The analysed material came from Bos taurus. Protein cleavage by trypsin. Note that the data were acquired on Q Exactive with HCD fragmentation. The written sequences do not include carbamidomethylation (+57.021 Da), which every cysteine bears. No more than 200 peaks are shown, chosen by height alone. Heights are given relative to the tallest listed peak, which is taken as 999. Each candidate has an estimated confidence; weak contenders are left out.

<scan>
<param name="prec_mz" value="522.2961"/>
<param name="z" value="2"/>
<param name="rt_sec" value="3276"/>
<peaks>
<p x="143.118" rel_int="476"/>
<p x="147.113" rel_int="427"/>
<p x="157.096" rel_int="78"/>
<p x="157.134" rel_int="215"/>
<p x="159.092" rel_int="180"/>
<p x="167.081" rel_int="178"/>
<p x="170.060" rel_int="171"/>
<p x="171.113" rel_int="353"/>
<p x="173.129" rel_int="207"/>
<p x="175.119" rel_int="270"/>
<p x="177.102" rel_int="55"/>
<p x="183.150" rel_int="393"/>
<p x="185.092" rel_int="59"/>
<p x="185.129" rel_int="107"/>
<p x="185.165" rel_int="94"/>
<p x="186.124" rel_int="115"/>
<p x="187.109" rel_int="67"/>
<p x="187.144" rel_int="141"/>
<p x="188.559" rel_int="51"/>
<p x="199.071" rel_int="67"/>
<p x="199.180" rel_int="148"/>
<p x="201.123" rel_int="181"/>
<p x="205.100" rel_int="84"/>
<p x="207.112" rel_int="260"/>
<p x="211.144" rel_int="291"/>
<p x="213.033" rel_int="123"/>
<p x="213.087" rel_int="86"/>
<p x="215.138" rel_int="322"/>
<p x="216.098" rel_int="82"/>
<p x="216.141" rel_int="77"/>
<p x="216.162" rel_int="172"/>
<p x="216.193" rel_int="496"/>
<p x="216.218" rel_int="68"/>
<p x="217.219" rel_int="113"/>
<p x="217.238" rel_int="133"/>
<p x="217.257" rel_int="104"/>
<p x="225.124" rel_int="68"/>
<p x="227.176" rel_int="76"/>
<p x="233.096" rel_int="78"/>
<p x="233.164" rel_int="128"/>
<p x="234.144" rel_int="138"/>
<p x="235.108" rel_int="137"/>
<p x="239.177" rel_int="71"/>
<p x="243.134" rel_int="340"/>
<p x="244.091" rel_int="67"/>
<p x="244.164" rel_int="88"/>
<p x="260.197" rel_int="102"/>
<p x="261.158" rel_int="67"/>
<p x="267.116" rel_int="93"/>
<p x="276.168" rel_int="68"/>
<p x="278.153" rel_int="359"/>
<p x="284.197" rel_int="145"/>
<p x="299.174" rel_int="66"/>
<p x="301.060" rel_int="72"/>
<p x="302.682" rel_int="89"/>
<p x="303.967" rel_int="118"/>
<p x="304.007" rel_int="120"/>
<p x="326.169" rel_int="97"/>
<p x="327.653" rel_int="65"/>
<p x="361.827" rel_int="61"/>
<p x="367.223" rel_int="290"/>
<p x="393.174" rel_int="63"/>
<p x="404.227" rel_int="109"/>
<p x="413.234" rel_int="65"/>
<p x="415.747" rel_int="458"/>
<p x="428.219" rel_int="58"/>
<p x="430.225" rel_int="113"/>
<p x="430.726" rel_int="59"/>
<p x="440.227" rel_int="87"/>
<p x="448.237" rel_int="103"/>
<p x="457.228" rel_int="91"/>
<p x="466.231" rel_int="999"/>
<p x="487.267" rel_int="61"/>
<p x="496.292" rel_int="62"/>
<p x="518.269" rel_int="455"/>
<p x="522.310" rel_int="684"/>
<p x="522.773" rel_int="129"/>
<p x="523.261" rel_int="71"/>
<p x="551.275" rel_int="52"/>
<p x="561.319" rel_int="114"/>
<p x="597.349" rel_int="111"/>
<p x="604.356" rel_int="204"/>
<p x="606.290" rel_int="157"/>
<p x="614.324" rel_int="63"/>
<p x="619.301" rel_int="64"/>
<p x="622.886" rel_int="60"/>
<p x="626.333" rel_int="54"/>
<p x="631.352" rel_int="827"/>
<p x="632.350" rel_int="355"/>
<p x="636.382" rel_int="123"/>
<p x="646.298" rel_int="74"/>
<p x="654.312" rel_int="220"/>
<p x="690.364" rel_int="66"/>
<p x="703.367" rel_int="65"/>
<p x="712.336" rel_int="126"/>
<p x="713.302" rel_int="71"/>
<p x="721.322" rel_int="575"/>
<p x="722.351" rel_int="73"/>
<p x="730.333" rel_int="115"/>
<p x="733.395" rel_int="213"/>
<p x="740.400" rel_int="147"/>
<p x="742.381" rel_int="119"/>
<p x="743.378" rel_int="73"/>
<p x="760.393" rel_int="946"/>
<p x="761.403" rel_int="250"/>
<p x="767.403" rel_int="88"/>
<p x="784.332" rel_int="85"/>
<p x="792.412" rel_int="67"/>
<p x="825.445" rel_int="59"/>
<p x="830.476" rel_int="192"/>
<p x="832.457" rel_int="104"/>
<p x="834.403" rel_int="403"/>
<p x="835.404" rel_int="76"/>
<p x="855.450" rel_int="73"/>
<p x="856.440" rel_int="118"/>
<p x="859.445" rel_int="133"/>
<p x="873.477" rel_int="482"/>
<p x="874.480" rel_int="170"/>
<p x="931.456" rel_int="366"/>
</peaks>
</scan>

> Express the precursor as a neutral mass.
First m/z − 1.00728, then × 2: 1042.578 Da.

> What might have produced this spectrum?
GLLELNQTR, firm, 99%

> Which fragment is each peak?
143.118 a2; 171.113 b2; 175.119 y1; 276.168 y2; 284.197 b3; 404.227 y3; 413.234 b4; 518.269 y4; 614.324 y5-NH3; 631.352 y5; 632.350 y5 isotope; 742.381 y6-H2O; 743.378 y6-H2O isotope; 760.393 y6; 761.403 y6 isotope; 873.477 y7; 874.480 y7 isotope
Likely also present: IPLDVNDMK, charge 2, m/z 522.77; its peaks: 147.113 y1; 211.144 b2; 278.153 y2; 606.290 y5; 721.322 y6; 834.403 y7; 931.456 y8